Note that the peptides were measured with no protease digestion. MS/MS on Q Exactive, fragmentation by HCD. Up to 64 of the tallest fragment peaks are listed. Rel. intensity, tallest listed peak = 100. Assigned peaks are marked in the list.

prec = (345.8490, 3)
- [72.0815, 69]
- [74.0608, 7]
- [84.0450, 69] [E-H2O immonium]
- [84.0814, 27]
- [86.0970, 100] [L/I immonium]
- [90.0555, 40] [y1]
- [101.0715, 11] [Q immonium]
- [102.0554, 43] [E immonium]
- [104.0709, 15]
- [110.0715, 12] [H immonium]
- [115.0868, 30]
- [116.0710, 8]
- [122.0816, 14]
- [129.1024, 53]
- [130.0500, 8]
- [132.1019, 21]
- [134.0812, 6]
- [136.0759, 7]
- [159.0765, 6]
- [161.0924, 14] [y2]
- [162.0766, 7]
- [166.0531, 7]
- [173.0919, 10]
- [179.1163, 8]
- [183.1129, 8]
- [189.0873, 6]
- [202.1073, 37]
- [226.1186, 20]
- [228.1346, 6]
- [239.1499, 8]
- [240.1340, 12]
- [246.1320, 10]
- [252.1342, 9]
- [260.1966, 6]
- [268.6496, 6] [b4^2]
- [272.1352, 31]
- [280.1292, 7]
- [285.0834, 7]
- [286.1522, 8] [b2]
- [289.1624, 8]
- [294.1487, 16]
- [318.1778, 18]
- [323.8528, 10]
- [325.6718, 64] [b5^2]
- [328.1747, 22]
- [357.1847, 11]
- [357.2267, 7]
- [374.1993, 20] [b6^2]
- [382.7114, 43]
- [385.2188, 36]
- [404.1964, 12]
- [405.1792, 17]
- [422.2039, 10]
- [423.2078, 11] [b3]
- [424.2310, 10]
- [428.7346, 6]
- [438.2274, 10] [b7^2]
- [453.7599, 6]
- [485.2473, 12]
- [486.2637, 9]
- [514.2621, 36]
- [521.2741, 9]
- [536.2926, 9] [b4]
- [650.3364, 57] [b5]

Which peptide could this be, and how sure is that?
* REHLNPQAA 99%

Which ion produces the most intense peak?
m/z 86.0970 is identified as L/I immonium, representing the immonium ion of leucine or isoleucine.

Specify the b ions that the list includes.
b2, b3, b4, b5, b6 and b7.

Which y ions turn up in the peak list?
y1 and y2.

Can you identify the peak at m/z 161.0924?
m/z 161.0924 is due to y2, that is, the last 2 residues (AA), charge 1+.